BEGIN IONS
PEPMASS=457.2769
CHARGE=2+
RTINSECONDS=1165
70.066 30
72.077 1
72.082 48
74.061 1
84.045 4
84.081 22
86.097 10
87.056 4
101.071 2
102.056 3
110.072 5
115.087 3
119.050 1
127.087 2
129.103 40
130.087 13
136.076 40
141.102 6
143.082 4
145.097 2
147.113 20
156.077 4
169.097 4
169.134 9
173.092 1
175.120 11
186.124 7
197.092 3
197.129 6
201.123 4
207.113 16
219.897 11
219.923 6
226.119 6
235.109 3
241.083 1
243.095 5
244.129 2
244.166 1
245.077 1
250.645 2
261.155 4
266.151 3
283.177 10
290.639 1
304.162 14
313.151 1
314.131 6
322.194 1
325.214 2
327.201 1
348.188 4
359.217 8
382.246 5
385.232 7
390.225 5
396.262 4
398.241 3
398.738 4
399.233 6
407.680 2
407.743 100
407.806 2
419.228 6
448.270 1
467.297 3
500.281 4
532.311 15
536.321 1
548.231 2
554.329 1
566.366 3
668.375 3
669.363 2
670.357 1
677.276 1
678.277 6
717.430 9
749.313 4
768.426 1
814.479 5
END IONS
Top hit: VPK[Carbamidomethyl]LASNK [good]
Chemical formula: C40H72N12O12 | Theoretical neutral mass: 912.5393 Da | Precursor error: -0.0 ppm | Share of listed intensity explained: 63% | Backbone bonds with an ion: 7 of 7 | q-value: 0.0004 | Protein's organism: Drosophila melanogaster | Neutral mass: 912.539 Da
Fragment matches: 70.066 is immonium P; 72.082 is immonium V; 84.081 is immonium K-NH3; 86.097 is immonium L/I; 87.056 is immonium N; 129.103 is y1-H2O; 130.087 is y1-NH3; 147.113 is y1; 169.134 is a2; 197.129 is b2; 244.129 is y2-NH3; 261.155 is y2; 283.177 is int. PK[Carbamidomethyl]; 327.201 is b6²⁺; 348.188 is y3; 359.217 is y6²⁺; 382.246 is b3; 396.262 is int. PK[Carbamidomethyl]L; 398.738 is y7-H2O²⁺; 399.233 is y7-NH3²⁺; 407.743 is y7²⁺; 419.228 is y4; 448.270 is precursor-H2O²⁺; 467.297 is int. PK[Carbamidomethyl]LA; 532.311 is y5; 554.329 is int. PK[Carbamidomethyl]LAS; 566.366 is b5; 668.375 is int. PK[Carbamidomethyl]LASN; 717.430 is y6; 814.479 is y7

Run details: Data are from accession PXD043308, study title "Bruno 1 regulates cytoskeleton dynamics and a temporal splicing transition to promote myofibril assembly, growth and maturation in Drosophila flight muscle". The sample analysed here came from Drosophila melanogaster. Cleavage enzyme: trypsin. The measurements used Q Exactive HF as the mass spectrometer and HCD for fragmentation.